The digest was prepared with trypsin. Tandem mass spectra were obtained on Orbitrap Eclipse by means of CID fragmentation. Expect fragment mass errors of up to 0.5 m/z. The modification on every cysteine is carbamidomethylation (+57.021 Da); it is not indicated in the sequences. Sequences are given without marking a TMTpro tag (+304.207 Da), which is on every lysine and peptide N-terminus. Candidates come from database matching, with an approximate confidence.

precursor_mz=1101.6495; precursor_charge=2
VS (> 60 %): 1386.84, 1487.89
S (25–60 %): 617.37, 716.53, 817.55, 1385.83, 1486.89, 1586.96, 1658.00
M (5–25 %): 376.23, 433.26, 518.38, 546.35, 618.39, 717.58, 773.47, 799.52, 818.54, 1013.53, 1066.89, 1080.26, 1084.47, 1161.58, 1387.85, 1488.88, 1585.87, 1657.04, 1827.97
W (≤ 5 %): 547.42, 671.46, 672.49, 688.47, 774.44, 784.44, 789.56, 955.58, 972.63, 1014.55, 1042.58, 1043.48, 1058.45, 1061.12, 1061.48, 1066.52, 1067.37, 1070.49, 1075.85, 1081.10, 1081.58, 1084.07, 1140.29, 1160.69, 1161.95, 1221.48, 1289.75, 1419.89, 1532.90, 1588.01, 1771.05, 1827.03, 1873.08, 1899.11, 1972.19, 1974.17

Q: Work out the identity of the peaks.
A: {"b1": 376.23, "b2": 433.26, "a3": 518.38, "b3": 546.35, "b3 isotope": 547.42, "b4": 617.37, "b4 isotope": 618.39, "y7": 671.46, "a5": 688.47, "b5": 716.53, "b5 isotope": 717.58, "y8": 784.44, "a6": 789.56, "b6-H2O": 799.52, "b6": 817.55, "b6 isotope": 818.54, "y11": 1013.53, "b9": 1042.58, "b9 isotope": 1043.48, "y12": 1160.69, "y15": 1385.83, "y16": 1486.89, "y17": 1585.87, "y18": 1657.04, "y20": 1827.03}

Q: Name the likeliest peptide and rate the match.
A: AGLAVTPGAFSAALGAIVVGR (99%)

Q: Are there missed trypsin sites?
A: Missed cleavages: none.